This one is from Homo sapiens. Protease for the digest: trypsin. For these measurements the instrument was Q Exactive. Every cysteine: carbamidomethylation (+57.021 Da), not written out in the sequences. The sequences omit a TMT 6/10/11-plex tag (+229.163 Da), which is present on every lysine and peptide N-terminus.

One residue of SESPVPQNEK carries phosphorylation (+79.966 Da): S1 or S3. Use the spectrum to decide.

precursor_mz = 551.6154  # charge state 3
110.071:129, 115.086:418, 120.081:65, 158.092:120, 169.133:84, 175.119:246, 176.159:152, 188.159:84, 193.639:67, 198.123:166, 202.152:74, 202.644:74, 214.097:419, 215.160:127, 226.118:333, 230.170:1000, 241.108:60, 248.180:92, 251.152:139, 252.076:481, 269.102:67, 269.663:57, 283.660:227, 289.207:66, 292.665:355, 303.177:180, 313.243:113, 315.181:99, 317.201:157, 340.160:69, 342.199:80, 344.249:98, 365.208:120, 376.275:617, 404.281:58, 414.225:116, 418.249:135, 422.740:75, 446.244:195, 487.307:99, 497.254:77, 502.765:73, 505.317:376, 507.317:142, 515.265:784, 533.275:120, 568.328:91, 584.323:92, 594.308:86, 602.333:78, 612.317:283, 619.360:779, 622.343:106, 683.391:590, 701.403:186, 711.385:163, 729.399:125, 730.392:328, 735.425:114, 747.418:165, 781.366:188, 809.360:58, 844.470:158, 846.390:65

Placement on S3 fits b1 at 317.201 and b2 at 446.244; placement on S1 does not. The site turns out to be S3: SES(ph)PVPQNEK.

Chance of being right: 0.99
Annotation:
230.170 → tag ion
289.207 → a1
317.201 → b1
340.160 → int PQN
365.208 → y4-H2O 2+
376.275 → y1
414.225 → y5-NH3 2+
418.249 → a2
422.740 → y5 2+
446.244 → b2
487.307 → y2-H2O
505.317 → y2
515.265 → b3-H3PO4
602.333 → y3-NH3
612.317 → b4-H3PO4
619.360 → y3
711.385 → b5-H3PO4
730.392 → y4-NH3
747.418 → y4
781.366 → a5
809.360 → b5
844.470 → y5